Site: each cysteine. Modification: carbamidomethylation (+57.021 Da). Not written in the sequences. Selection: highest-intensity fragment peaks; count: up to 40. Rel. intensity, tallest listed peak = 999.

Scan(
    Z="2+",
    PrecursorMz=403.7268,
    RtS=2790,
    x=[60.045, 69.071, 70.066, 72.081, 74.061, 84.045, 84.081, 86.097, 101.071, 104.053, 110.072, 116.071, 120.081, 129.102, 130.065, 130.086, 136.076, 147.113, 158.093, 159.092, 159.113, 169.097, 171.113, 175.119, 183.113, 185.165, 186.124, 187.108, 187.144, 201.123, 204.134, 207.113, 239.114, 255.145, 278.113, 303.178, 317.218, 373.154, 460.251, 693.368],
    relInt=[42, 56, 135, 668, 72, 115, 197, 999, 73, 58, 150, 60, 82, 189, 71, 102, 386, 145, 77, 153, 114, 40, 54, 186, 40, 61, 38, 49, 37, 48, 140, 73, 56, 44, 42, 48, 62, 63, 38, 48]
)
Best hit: IGGYIAGR
Probability: 70%
Identified fragments:
86.097  imm L/I
136.076  imm Y
175.119  y1
158.093  y1-NH3
171.113  b2
303.178  y3
693.368  y7
278.113  int GGY

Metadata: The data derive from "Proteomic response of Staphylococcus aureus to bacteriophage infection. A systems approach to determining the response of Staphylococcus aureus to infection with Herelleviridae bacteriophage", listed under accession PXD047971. Sample source (organism): Staphylococcus aureus. Experimental condition: strain: SA191REV (sequence type 239); material: cells; medium: LB. The proteins had been digested by trypsin. Mass spectrometer: Q Exactive HF.